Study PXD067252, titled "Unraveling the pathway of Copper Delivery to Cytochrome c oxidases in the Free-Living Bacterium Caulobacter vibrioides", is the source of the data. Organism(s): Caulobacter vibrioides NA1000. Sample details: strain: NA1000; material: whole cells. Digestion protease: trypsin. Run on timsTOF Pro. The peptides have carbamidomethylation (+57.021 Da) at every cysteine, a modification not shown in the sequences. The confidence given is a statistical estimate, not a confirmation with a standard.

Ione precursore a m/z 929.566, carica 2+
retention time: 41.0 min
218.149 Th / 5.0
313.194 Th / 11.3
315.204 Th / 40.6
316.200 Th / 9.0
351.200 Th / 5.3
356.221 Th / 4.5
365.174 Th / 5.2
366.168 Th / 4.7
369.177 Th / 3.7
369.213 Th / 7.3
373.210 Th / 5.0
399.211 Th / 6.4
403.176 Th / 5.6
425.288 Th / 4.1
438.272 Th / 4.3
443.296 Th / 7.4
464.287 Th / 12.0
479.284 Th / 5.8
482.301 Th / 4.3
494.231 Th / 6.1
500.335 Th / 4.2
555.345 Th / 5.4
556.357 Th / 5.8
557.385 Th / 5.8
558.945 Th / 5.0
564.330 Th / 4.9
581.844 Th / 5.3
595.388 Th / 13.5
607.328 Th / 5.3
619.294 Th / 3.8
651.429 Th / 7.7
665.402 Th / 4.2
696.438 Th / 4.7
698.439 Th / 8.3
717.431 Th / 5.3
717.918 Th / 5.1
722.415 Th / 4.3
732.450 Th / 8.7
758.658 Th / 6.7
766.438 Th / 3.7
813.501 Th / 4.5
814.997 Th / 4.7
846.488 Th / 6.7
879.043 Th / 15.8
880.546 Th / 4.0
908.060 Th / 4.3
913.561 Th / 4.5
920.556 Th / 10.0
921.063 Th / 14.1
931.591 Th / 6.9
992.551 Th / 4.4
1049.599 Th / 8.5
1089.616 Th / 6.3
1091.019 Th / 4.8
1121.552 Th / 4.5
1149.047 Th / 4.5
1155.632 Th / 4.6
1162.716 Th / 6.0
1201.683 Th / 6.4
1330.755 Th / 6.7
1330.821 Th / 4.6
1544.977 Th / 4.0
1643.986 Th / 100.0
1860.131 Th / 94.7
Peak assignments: y2 = 218.149 | y3 = 315.204 | internal IEL = 356.221 | internal PIGT = 369.213 | y4-18 = 425.288 | y4 = 443.296 | b5-18 = 464.287 | b5 = 482.301 | y10(2+) = 581.844 | internal PIGTII = 595.388 | b7 = 696.438 | y13(2+) = 717.431 | y15-18(2+) = 813.501 | y16(2+) = 879.043 | prec-18(2+) = 920.556 | prec-17(2+) = 921.063 | y9 = 1049.599 | y10 = 1162.716 | y15 = 1643.986
Top candidate: TLPIGTIIHNIELKPAK
Confidence: 98%
Matched intensity: 45% | Cleavages seen: 9 of 16 | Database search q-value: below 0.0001 | Species: Caulobacter vibrioides | Observed mass: 1857.117 Da